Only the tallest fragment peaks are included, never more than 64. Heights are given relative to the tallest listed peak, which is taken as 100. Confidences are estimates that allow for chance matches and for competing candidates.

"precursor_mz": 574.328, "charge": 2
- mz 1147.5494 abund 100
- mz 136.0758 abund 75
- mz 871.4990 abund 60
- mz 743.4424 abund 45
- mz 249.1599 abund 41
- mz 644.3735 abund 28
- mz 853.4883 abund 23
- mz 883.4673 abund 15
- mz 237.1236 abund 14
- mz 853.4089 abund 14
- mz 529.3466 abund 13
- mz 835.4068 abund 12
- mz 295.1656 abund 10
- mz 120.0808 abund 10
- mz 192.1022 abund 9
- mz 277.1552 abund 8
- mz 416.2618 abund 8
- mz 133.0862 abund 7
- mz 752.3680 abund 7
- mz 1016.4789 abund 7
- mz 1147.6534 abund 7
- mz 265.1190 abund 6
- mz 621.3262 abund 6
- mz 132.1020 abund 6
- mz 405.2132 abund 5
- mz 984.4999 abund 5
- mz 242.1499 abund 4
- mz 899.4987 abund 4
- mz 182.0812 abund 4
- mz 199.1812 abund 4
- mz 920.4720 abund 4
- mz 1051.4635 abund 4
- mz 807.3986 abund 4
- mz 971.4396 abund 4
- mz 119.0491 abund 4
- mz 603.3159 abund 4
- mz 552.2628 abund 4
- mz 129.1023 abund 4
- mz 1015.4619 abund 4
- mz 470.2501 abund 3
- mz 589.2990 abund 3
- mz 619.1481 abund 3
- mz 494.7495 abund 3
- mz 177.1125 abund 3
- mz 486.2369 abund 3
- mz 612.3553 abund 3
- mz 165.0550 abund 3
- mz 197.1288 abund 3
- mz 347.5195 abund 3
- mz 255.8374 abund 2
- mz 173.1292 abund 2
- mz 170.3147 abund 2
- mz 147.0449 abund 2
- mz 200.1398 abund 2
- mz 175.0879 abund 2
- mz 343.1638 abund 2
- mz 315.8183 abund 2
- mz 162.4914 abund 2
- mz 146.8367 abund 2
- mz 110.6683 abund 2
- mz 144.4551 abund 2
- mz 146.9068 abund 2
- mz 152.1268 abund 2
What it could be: {"YLQVDLQRL": 0.99}
Mods: none
Chemical formula: C52H86N14O15
Monoisotopic mass: 1146.6397 Da
Share of listed intensity explained: 50%
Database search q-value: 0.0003
Protein: Epithelial discoidin domain-containing receptor 1 (DDR1, Q08345)
Protein's organism: Homo sapiens
Observed mass: 1146.641 Da
Order not fixed by the main ion series: Y1-L2, Q7-R8
Identified fragments:
132.10 → y(1)
416.26 → y(3)
529.35 → y(4)
644.37 → y(5)
743.44 → y(6)
871.50 → y(7)
277.16 → b(2)
405.21 → b(3)
853.49 → y(7)-H2O
249.16 → a(2)
1147.65 → parent
242.15 → int(LQ)
343.16 → int(QVD)
136.08 → immonium Y

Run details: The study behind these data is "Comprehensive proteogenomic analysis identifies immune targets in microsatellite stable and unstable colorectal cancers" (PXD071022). The biological material was derived from Homo sapiens. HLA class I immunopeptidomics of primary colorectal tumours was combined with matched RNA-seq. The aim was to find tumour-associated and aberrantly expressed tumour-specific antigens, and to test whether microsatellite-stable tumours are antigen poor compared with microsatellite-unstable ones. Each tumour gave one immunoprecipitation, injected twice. Experimental condition: material: primary tumor tissue (colon); clinical group: colorectal adenocarcinoma; extract: HLA class I peptides (W6/32 immunoprecipitation). The analysis was done without digesting the sample with a protease. Note that the instrument was Orbitrap Ascend.